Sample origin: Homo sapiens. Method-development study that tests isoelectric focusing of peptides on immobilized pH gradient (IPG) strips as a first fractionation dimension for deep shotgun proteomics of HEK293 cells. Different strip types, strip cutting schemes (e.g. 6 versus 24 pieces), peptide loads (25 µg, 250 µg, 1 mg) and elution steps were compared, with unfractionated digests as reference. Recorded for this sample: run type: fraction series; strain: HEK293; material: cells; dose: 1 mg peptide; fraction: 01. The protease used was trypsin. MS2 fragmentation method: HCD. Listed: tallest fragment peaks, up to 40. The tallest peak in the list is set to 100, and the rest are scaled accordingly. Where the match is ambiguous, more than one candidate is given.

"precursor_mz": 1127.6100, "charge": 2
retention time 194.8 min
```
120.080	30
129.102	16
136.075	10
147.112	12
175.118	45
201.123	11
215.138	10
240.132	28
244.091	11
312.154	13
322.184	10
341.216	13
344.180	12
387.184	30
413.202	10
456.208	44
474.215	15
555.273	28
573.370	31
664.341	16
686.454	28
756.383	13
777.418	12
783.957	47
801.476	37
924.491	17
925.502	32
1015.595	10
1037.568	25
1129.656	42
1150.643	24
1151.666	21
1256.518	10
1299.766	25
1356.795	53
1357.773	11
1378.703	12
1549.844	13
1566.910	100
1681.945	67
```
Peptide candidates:
#1 (carb)-TLESVDPLGGLNTIDILTAIR [99%]
Formula: C98H168N26O34 | Matched intensity: 70% | Bond coverage: 12 of 20 | Protein: Dynamin-1-like protein (DNM1L, O00429) | Position in protein: 377-397 | Taxon: Homo sapiens | Order taken from the database: T1-E3, P7-L8, G10-L11, T13-I14, L17-I20
Fragment ions: 175.118: y1 | 215.138: int. TI | 240.132: b2-H2O | 312.154: int. VDP | 341.216: int. LGGL | 387.184: b3 | 456.208: b4-H2O | 474.215: b4 | 555.273: b5-H2O | 573.370: y5 | 686.454: y6 | 783.957: y15(2+) | 801.476: y7 | 925.502: y18-H2O(2+) | 1015.595: y9 | 1129.656: y10 | 1299.766: y12 | 1356.795: y13 | 1566.910: y15 | 1681.945: y16